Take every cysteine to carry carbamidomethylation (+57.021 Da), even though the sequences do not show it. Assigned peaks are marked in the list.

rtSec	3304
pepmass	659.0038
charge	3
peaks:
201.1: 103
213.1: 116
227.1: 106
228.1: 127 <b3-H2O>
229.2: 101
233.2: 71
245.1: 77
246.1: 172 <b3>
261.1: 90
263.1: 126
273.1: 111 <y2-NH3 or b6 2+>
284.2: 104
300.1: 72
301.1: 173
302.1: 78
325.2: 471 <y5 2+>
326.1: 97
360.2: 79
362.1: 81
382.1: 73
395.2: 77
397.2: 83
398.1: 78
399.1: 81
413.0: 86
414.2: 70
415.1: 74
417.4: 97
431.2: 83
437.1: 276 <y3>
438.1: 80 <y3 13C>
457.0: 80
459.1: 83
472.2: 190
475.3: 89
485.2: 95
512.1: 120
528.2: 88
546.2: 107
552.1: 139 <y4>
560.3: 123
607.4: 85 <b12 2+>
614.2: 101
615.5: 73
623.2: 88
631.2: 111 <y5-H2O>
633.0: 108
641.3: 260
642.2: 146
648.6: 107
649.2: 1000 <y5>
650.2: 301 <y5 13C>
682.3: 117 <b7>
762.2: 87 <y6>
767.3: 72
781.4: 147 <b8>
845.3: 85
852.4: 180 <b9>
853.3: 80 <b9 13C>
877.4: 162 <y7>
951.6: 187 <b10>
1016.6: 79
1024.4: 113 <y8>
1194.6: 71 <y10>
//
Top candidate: SASVLSHVAVFDIPDFDR (high, 99%)
PTMs: none | Formula: C89H135N23O28 | Calculated monoisotopic mass: 1973.9847 Da | Precursor error: +2.5 ppm | Cleavages seen: 10 of 17 | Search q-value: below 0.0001 | Protein: Probable phosphate butyryltransferase (yqiS, P54530) | Taxon: Bacillus subtilis | Neutral mass: 1973.990 Da | Residues the ladder does not order: S1-S3, V4-H7, F16-R18

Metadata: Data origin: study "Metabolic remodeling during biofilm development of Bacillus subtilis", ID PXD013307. Sample source (organism): Bacillus subtilis subsp. subtilis NCIB 3610 = ATCC 6051 = DSM 10. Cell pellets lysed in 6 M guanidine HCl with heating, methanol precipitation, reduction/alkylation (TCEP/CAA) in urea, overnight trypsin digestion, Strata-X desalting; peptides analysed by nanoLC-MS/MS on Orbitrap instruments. Sample conditions: strain: NCIB 3610; material: pellicle biofilm cells; time: 32 h. Peptides were produced with trypsin as the protease. Which fragmentation method? HCD. The fragment scans are low resolution (about ±0.5 m/z).